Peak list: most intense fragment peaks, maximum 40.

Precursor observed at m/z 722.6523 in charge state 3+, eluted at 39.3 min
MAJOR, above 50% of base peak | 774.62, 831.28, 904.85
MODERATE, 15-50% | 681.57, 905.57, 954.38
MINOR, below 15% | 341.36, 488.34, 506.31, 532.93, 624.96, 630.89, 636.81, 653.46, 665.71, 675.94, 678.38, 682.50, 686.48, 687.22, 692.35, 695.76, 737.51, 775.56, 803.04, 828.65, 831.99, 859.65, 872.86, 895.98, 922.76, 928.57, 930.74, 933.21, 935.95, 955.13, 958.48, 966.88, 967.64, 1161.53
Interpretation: D(+57.02)SVM(+15.99)LGEISPHHDYYDSK (0.40) or (+57.02)-DSVM(+15.99)LGEISPHHDYYDSK (0.30)
Observed mass: 2164.935 Da
What each peak is under the best match:
488.34 → b4-H2O
506.31 → b4
532.93 → y8++
624.96 → y10++
681.57 → y11++
774.62 → y13++
831.28 → y14++
904.85 → y15++
954.38 → y16++
966.88 → b16++
1161.53 → y9

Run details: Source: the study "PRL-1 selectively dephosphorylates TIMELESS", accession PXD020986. The biological material was derived from Drosophila melanogaster. The sample was digested using trypsin. Fragmentation by CID; spectra measured on LTQ Orbitrap Elite. Fragments were measured at unit resolution, so match them within 0.5 m/z.